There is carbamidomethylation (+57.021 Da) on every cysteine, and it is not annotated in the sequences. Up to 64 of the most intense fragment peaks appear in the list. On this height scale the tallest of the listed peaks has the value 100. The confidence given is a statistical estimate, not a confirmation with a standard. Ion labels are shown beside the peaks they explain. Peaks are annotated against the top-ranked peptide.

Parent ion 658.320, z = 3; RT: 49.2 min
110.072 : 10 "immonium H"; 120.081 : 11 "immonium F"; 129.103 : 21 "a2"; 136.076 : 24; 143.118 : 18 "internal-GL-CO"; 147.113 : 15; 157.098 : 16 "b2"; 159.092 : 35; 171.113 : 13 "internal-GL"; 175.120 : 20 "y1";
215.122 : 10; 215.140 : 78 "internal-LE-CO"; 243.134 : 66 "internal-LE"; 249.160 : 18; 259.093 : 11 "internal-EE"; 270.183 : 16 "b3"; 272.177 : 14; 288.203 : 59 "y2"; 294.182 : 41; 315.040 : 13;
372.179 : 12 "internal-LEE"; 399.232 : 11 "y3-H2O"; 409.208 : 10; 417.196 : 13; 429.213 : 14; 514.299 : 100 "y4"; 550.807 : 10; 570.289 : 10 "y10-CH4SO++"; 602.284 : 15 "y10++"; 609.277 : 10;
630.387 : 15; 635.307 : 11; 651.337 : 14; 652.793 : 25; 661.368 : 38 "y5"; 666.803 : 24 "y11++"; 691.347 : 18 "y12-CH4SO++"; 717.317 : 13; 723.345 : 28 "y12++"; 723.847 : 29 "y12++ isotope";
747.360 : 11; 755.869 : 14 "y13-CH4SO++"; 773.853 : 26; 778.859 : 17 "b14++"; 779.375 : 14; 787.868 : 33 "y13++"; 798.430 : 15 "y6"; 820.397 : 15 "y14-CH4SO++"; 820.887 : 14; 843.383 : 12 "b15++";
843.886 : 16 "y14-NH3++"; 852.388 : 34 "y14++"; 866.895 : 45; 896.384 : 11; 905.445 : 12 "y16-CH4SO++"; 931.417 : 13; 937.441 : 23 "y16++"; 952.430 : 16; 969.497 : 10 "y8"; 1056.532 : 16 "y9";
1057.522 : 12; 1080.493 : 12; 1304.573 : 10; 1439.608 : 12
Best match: VGLEELEM[+15.9949]SGNHFPEIR - very high
Modifications: oxidation on M8
Formula: C85H133N23O29S
Calculated monoisotopic mass: 1971.9360 Da
Share of listed intensity explained: 63%
Bond coverage: 15 of 16
Source protein: Leucine-rich repeat-containing protein 4 (LRRC4, Q9HBW1)
Species: Homo sapiens
Observed mass: 1971.938 Da

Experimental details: Sample origin: Homo sapiens. Ions fragmented via HCD.